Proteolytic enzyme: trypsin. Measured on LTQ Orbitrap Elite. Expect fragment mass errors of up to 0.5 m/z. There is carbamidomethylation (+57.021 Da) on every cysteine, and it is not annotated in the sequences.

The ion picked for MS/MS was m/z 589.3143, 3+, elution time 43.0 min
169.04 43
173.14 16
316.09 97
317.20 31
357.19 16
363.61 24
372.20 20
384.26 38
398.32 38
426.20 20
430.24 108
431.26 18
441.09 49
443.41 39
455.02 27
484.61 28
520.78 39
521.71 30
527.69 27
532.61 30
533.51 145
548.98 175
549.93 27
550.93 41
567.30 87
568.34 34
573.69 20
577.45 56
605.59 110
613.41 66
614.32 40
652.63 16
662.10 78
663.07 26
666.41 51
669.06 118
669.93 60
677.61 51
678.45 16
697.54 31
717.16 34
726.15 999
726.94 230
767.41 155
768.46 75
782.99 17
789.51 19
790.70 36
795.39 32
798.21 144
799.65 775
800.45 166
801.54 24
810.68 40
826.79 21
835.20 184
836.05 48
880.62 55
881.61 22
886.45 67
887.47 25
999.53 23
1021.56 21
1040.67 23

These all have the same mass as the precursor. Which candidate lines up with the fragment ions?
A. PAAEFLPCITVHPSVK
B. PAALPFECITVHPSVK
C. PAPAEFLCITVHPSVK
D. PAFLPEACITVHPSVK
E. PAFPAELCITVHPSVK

Option E. Matched b and y fragment ions: 18 for A, 18 for B, 20 for C, 19 for D and 23 for E.

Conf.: 99%
Assigned peaks:
  169.04 b2
  316.09 b3
  430.24 y4
  431.26 y4 M+1
  520.78 y9++
  533.51 y14+++
  567.30 y5
  568.34 y5 M+1
  577.45 y10++
  613.41 b6
  666.41 y6
  669.06 b12++
  677.61 y12++
  726.15 y13++
  767.41 y7
  768.46 y7 M+1
  799.65 y14++
  835.20 y15++
  880.62 y8
  881.61 y8 M+1
  886.45 b8
  887.47 b8 M+1
  999.53 b9
  1040.67 y9